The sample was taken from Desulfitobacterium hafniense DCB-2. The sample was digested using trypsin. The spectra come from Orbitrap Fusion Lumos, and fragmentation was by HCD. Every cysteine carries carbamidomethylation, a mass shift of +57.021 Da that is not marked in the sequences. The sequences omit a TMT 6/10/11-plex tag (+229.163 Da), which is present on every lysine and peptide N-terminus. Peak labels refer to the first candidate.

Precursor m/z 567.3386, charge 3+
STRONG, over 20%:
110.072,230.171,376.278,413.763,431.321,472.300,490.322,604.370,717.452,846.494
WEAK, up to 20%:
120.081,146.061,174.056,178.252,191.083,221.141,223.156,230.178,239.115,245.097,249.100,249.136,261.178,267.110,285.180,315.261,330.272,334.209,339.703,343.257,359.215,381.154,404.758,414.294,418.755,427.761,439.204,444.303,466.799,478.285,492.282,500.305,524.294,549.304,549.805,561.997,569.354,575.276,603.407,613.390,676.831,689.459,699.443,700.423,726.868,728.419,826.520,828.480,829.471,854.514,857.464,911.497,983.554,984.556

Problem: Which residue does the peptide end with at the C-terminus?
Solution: The residue is lysine (K).

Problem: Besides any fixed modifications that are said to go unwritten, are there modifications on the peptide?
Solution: Yes - oxidation to kynurenine on W3.

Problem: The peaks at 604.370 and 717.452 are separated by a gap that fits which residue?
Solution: The spacing of 113.082 matches leucine or isoleucine (L/I), whose residue mass is 113.084.

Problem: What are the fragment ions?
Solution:
376.278 y1 +K
490.322 y2 +N
603.407 y3 +I
846.494 y5 +EN
343.257 b1 +L
414.294 b2 +A
604.370 b3 +W(kyn)
717.452 b4 +L
854.514 b5 +H
427.761 b5^2
983.554 b6 +E
492.282 b6^2
549.304 b7^2 +N
700.423 y4-17
828.480 y5-18
829.471 y5-17
699.443 b4-18
418.755 b5-18^2
315.261 a1
689.459 a4
826.520 a5
239.115 int(HE-28)
249.100 int(HE-18)
267.110 int(HE)
381.154 int(HEN)
110.072 H immonium
230.171 intact tag
549.805 b7^2 isotope
984.556 b6 isotope

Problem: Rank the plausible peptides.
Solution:
  LAW(kyn)LHENINK, probability 90%

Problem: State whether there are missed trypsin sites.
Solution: Zero missed sites.

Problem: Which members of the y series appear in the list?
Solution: y1, y2, y3 and y5.